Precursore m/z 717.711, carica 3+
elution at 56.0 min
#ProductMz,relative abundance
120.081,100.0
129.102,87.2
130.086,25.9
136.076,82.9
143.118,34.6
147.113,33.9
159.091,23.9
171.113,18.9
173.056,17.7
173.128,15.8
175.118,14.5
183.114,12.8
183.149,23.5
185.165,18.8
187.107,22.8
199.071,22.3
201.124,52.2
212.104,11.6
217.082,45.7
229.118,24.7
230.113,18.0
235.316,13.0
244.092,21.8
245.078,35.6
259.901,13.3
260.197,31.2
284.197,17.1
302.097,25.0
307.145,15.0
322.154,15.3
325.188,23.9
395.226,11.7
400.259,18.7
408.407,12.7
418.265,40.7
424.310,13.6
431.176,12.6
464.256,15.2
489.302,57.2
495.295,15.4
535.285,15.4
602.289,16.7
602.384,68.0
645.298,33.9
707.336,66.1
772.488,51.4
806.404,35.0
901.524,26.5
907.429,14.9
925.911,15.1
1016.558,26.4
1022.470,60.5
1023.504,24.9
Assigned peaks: 147.113 y1 +K, 260.197 y2 +L, 418.265 y4 +GT, 489.302 y5 +A, 602.384 y6 +L, 772.488 y8 +GI, 901.524 y9 +E, 1016.558 y10 +D, 464.256 b4, 535.285 b5 +A, 707.336 b7 +GD, 806.404 b8 +V, 1022.470 b10 +TD, 129.102 y1-18, 130.086 y1-17, 400.259 y4-18, 201.124 y4-17^2, 183.114 b2-17, 143.118 int. GI-28, 171.113 int. GI, 173.056 int. GD, 199.071 int. TD-18, 212.104 int. AGT-18, 217.082 int. TD, 229.118 int. DI, 230.113 int. AGT, 244.092 int. AGD, 245.078 int. DE, 284.197 int. GIL, 302.097 int. DEG, 431.176 int. DVTD, 136.076 Imm-Y
Leading candidate: KATYAGDVTDIDEGILAGTLK
Probability correct: 0.99
Calculated monoisotopic mass: 2150.1107 Da | Share of listed intensity explained: 71% | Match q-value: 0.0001 | Precursor neutral mass: 2150.111 Da | Specificity: one end was not made by the enzyme

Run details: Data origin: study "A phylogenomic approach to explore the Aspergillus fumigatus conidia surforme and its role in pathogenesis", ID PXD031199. Trypsin shaving of 1e9 conidia for 5 min at 37 C, filtered, acidified, dried; nanoLC (C18, 90 min gradient) on Q Exactive HF, Top15 DDA, positive mode. Sample details: material: conidial surface peptides (trypsin shaving); medium: potato dextrose agar. The enzyme used for digestion was trypsin. The instrument in this experiment was Q Exactive HF.